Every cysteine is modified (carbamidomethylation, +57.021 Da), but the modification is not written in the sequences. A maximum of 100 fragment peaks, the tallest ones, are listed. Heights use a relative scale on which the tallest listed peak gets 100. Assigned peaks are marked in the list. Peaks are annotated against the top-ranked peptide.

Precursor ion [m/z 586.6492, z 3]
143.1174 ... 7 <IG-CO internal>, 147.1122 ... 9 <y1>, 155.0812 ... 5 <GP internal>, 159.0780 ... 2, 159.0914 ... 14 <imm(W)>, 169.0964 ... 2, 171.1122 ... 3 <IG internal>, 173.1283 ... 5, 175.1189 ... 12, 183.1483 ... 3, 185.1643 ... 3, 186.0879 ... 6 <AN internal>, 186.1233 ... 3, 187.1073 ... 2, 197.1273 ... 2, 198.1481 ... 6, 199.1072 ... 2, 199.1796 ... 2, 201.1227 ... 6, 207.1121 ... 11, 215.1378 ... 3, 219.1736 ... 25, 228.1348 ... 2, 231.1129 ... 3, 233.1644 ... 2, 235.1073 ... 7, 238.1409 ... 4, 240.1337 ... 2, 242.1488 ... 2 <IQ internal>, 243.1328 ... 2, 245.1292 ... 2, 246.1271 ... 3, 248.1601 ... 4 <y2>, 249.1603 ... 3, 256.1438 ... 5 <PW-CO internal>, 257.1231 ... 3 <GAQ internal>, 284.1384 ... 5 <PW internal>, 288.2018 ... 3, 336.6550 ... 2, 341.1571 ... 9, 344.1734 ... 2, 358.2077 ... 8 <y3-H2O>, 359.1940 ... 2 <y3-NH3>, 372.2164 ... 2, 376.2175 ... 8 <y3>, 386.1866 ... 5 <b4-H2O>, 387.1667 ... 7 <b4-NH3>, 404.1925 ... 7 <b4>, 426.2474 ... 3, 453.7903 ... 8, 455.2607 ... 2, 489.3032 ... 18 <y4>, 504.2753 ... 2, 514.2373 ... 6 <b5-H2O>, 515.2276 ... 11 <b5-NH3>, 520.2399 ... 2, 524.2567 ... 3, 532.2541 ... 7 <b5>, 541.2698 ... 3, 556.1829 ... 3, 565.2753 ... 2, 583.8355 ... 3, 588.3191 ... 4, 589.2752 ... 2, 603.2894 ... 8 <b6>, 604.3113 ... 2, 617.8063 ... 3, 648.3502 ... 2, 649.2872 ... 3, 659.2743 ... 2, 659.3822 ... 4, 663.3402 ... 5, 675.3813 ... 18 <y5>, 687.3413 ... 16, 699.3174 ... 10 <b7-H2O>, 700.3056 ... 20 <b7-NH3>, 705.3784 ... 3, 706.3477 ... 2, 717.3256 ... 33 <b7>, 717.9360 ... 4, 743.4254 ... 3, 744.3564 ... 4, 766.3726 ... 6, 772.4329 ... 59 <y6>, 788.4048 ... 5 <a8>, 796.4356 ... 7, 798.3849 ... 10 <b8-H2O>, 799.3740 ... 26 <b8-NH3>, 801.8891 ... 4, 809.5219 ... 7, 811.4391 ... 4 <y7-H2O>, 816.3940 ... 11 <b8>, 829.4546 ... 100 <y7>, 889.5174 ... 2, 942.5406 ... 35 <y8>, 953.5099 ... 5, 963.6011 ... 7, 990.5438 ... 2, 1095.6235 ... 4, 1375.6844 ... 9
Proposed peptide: QFGAQANVIGPWIQTK 99%
Monoisotopic mass: 1756.9261 Da
Cleavages seen: 12 of 15
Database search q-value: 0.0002
Protein: Alpha-actinin-1 (ACTN1, P12814)
Residues: 634-649
Observed mass: 1756.926 Da
Order not fixed by the main ion series: Q1-A4

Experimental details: Sample origin: Homo sapiens. The sample: material: kidney glomeruli (laser-microdissected, FFPE biopsy); clinical group: membranous nephropathy. The protease used was trypsin. The data come from Q Exactive.